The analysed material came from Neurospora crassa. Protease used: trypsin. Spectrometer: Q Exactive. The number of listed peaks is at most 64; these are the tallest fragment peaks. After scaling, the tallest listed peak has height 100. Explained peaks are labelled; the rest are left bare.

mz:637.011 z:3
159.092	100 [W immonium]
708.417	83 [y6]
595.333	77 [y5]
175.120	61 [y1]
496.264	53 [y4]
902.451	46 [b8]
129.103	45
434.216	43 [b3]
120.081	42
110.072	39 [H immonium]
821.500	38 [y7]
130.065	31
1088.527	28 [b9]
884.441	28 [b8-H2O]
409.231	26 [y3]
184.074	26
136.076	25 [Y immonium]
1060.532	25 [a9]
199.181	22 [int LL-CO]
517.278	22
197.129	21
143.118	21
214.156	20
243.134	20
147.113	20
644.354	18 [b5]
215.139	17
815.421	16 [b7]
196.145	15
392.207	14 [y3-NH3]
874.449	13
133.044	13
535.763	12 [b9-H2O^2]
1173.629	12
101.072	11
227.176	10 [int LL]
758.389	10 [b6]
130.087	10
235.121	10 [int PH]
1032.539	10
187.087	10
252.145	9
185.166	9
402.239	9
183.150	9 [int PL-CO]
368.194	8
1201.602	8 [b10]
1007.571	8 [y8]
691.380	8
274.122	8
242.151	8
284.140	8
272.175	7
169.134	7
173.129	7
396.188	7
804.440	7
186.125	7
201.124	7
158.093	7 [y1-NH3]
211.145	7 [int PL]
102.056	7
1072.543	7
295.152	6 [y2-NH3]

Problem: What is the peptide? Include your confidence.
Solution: RYNPLNGSWLLVSPHR
ID confidence: 99%

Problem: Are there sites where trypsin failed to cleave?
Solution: The peptide has 1, after R1.

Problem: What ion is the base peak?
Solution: The ion observed at m/z 159.092 is W immonium. It represents the immonium ion of tryptophan.

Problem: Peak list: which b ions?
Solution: b3, b5, b6, b7, b8, b9 and b10.